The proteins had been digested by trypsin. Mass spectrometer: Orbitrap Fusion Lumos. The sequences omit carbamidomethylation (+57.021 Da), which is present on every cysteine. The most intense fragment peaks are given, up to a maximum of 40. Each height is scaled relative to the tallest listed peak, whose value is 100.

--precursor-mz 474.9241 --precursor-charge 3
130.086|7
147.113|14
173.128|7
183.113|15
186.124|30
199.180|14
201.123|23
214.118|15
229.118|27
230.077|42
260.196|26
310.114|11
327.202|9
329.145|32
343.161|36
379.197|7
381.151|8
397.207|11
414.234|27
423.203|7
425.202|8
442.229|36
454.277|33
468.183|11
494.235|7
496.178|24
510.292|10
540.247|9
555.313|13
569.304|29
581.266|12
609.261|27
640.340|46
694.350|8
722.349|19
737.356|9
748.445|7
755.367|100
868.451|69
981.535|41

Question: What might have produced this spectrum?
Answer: LDNVLLDADGHIK
Estimated confidence: 0.99

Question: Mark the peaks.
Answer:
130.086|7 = y(1)-NH3
147.113|14 = y(1)
173.128|7 = none
183.113|15 = none
186.124|30 = internal-NV-CO
199.180|14 = none
201.123|23 = a(2)
214.118|15 = internal-NV
229.118|27 = b(2)
230.077|42 = internal-DN
260.196|26 = y(2)
310.114|11 = internal-DGH
327.202|9 = internal-NVL
329.145|32 = internal-DNV
343.161|36 = b(3)
379.197|7 = none
381.151|8 = internal-ADGH
397.207|11 = none
414.234|27 = a(4)
423.203|7 = none
425.202|8 = b(4)-NH3
442.229|36 = b(4)
454.277|33 = y(4)
468.183|11 = none
494.235|7 = none
496.178|24 = none
510.292|10 = none
540.247|9 = none
555.313|13 = b(5)
569.304|29 = y(5)
581.266|12 = none
609.261|27 = none
640.340|46 = y(6)
694.350|8 = none
722.349|19 = none
737.356|9 = y(7)-H2O
748.445|7 = none
755.367|100 = y(7)
868.451|69 = y(8)
981.535|41 = y(9)

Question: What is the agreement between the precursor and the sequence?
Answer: The calculated m/z comes out at 474.9244, for an error of -0.7 ppm.

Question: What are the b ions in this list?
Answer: b2, b3, b4 and b5.

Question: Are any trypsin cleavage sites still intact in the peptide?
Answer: None were missed.